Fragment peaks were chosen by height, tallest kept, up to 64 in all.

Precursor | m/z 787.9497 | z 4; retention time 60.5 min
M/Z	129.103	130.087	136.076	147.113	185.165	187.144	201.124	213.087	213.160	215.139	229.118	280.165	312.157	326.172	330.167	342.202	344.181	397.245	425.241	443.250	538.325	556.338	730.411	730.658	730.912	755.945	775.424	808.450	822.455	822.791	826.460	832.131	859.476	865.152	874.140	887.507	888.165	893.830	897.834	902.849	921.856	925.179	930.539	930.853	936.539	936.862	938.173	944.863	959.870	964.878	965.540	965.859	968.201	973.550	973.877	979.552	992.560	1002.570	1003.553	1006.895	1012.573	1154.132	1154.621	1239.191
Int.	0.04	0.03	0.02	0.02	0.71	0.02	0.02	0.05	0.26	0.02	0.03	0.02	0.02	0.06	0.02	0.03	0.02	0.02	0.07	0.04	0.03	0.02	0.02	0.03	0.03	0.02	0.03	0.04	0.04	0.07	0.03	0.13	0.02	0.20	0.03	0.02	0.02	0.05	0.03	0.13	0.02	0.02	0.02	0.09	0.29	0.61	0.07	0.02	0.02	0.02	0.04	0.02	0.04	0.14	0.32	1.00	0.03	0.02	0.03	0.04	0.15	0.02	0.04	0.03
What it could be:
1. LVETLVAVYRMTYVGVGANRRLLQEAVK | 90%
Molecular formula: C141H238N40O39S | Monoisotopic mass: 3147.7591 Da | Share of listed intensity explained: 63% | Protein: Alsin (ALS2, Q96Q42) | Precursor neutral mass: 3147.770 Da
Assignments:
y1	147.113
y14 2+	755.945
y20 3+	775.424
y21 3+	808.450
y22 3+	832.131
y23 3+	865.152
y24 3+	902.849
y25 3+	936.539
y26 3+	979.552
y27 3+	1012.573
b2	213.160
b3	342.202
b4	443.250
b5	556.338
b25 3+	944.863
y1-H2O	129.103
y1-NH3	130.087
y20-NH3 2+	1154.132
y22-NH3 2+	1239.191
b4-H2O	425.241
b5-H2O	538.325
a2	185.165
int TL-CO	187.144
int VE-CO	201.124
int TL	215.139
int VE	229.118
int VET-H2O	312.157
int ETL-H2O	326.172
int VET	330.167
int ETL	344.181
imm Y	136.076

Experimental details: In terms of species, the sample is from Homo sapiens. The proteins were cleaved with trypsin. The data were collected using HCD fragmentation.